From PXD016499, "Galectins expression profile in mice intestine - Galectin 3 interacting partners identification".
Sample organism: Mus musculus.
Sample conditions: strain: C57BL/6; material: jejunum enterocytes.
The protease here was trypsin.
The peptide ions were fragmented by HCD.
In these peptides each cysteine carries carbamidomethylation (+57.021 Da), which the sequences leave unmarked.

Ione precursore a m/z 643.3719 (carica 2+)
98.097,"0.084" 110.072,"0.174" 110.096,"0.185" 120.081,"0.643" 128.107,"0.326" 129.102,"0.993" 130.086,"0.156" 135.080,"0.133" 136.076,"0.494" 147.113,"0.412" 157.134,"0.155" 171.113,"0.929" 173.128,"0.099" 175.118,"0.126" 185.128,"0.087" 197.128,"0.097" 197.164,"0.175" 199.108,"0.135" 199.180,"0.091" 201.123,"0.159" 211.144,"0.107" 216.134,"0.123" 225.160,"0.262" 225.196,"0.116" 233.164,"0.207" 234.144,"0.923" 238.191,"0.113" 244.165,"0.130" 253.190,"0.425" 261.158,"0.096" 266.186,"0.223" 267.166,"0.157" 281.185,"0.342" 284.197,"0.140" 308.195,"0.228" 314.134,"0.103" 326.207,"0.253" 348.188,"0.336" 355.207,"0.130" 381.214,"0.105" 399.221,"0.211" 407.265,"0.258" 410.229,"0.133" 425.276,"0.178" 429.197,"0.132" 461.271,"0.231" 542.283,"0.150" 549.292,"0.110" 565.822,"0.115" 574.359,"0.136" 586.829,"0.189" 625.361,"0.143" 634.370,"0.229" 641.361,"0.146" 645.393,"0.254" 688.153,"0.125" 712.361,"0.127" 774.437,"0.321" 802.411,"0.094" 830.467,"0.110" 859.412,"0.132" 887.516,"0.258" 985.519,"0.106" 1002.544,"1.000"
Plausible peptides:
1. (ac)-LKDLEALLNSK: high, 90%
Chemical formula: C57H100N14O19 | Calculated mass: 1284.7289 Da | Mass error: +0.3 ppm | Protein match: Prelamin-A/C (Lmna, P48678)
Fragment ions:
- y1, 147.113
- y2, 234.144
- y3, 348.188
- y4, 461.271
- y5, 574.359
- y6, 645.393
- y7, 774.437
- y8, 887.516
- y9, 1002.544
- y10²⁺, 565.822
- b2, 284.197
- b3, 399.221
- y1-H2O, 129.102
- y1-NH3, 130.086
- y2-H2O, 216.134
- y9-NH3, 985.519
- b2-H2O, 266.186
- b2-NH3, 267.166
- b3-H2O, 381.214
- a1, 128.107
- precursor-H2O²⁺, 634.370
- int DLEA, 429.197